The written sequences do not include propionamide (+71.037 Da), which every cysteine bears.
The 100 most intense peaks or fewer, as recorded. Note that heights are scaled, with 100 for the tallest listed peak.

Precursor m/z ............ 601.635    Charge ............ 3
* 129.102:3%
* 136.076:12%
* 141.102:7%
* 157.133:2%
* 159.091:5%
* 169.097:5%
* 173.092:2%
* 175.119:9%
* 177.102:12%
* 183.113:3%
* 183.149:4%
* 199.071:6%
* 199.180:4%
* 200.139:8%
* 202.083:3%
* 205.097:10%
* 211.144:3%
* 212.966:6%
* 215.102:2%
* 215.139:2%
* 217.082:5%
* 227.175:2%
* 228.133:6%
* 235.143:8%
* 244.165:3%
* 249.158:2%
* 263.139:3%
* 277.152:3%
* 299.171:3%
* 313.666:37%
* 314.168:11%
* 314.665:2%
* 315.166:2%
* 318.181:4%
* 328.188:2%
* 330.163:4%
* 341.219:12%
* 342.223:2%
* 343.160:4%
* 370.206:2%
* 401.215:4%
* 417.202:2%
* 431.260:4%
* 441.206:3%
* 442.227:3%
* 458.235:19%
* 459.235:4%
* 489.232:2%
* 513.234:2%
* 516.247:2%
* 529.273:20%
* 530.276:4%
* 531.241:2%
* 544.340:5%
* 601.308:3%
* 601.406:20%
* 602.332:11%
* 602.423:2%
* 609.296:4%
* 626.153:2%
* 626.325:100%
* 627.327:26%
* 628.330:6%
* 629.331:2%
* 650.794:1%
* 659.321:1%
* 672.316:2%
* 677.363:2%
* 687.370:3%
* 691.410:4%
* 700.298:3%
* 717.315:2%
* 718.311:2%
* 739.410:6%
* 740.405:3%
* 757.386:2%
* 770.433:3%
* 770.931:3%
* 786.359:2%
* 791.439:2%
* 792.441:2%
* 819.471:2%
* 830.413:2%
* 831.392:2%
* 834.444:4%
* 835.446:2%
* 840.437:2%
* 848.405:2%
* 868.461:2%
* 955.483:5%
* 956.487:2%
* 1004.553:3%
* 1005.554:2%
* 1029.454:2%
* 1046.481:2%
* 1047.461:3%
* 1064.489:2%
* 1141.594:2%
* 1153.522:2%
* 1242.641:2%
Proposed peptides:
1. GFLNSSELSELPAGPER [very strong]
Chemical formula: C78H123N21O28; Monoisotopic mass: 1801.8846 Da; Bonds covered: 9 of 16; Taxon: Bos taurus; Neutral mass: 1801.883 Da; Residues the ladder does not order: G1-F2, N4-L8, S9-E10, P15-E16
Annotated peaks:
| m/z | ion |
|---|---|
| 626.325 | y6 |
| 313.666 | y6^2 |
| 627.327 | y6+i |
| 529.273 | y5 |
| 458.235 | y4 |
| 177.102 | a2 |
| 314.168 | y6^2+i |
| 205.097 | b2 |
| 175.119 | y1 |
| 200.139 | internal LN-CO |
| 141.102 | internal PA-CO |
| 628.330 | y6+2i |
| 228.133 | internal LN |
| 199.071 | internal SE-H2O |
| 739.410 | y7 |
| 169.097 | internal PA |
| 955.483 | y9 |
| 217.082 | internal SE |
| 183.149 | internal LP-CO |
| 459.235 | y4+i |
| 401.215 | y3 |
| 530.276 | y5+i |
| 609.296 | y6-NH3 |
| 330.163 | internal SEL |
| 318.181 | b3 |
| 211.144 | internal LP |
| 1047.461 | b10-NH3 |
| 441.206 | y4-NH3 |
| 202.083 | internal NS |
| 717.315 | b7-H2O |
| 956.487 | y9+i |
| 848.405 | b8 |
| 315.166 | internal LNS |
| 370.206 | y7^2 |
| 629.331 | y6+3i |
| 1046.481 | b10-H2O |
| 831.392 | b8-NH3 |
| 1064.489 | b10 |

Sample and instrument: Sample: Bos taurus. The sample: strain: German Holstein; material: kidney cortex and medulla; medium: total mixed ration, 15% crude protein. The proteins had been digested by trypsin. The mass spectrometer was Q Exactive HF.